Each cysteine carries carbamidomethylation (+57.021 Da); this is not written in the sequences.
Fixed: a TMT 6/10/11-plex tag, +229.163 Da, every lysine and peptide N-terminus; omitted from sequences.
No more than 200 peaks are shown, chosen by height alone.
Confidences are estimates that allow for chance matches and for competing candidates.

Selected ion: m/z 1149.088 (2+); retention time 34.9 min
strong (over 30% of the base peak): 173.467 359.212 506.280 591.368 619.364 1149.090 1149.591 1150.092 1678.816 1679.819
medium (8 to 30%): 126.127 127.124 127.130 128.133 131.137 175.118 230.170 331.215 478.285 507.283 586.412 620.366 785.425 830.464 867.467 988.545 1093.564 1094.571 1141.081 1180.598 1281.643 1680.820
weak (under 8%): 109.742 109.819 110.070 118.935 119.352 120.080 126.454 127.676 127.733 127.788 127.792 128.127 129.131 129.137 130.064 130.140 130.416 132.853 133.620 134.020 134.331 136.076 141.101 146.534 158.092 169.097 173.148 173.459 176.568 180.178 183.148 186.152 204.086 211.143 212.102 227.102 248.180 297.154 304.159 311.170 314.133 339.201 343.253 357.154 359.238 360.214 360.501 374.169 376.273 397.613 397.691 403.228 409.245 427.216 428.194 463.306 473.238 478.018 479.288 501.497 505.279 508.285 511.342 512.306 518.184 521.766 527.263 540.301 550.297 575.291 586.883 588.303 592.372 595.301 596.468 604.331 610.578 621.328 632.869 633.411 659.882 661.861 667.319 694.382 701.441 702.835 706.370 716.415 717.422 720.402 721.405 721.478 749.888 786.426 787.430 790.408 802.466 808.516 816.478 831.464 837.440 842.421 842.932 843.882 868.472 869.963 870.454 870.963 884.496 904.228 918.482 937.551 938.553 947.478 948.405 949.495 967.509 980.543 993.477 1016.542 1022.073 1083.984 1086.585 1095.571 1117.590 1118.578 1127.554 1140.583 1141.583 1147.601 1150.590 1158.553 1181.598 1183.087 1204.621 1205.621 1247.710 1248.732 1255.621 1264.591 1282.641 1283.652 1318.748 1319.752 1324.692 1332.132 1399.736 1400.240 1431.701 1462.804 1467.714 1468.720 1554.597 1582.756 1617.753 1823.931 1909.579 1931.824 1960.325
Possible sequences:
1) EFIPNWTSPEFVAFVER - almost certain, 99%
Modifications: only the fixed ones | Elemental formula: C107[13C]4H158N23[15N]O29 | Theoretical neutral mass: 2296.1731 Da | Bond coverage: 15 of 16 | Observed mass: 2296.161 Da | Stretches of unproven order: P9-E10
Peak labels:
120.08 F immonium
126.13 reporter ion
127.12 reporter ion
127.13 reporter ion
128.13 reporter ion
128.13 reporter ion
129.13 reporter ion
129.14 reporter ion
130.14 reporter ion
131.14 reporter ion
158.09 y1-NH3
175.12 y1
183.15 internal-IP-CO
211.14 internal-IP
212.10 internal-PN
227.10 internal-PE
230.17 whole tag
304.16 y2
314.13 internal-SPE
331.22 a1
359.21 b1
360.21 b1 13C
374.17 internal-PEF
403.23 y3
473.24 internal-PEFV
478.29 a2
479.29 a2 13C
506.28 b2
507.28 b2 13C
508.29 b2 13C2
550.30 y4
591.37 a3
592.37 a3 13C
619.36 b3
620.37 b3 13C
621.33 y5
716.42 b4
717.42 b4 13C
720.40 y6
721.41 y6 13C
802.47 a5
830.46 b5
831.46 b5 13C
867.47 y7
868.47 y7 13C
988.55 a6
1016.54 b6
1093.56 y9
1094.57 y9 13C
1095.57 y9 13C2
1117.59 b7
1140.58 p-NH3++
1141.08 p-NH3++ 13C
1141.58 p-NH3++ 13C2
1149.09 p++
1149.59 p++ 13C
1150.09 p++ 13C2
1150.59 p++ 13C3
1180.60 y10
1181.60 y10 13C
1204.62 b8
1205.62 b8 13C
1281.64 y11
1282.64 y11 13C
1283.65 y11 13C2
1467.71 y12
1468.72 y12 13C
1678.82 y14
1679.82 y14 13C
1680.82 y14 13C2

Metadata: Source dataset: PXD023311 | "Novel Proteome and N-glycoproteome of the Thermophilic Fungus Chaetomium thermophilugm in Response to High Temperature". The sample derives from Thermochaetoides thermophila. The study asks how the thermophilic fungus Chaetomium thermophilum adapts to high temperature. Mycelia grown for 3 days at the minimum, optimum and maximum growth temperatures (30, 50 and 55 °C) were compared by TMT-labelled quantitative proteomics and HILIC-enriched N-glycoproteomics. Sample details: strain: CGMCC 3.17990; material: mycelium; medium: CCM medium; time: 3 days growth; temperature: 30, 50 and 55 °C mixed in one TMT set; fraction: 7. Cleaved with trypsin. Fragment spectra were generated by HCD and measured on Q Exactive Plus.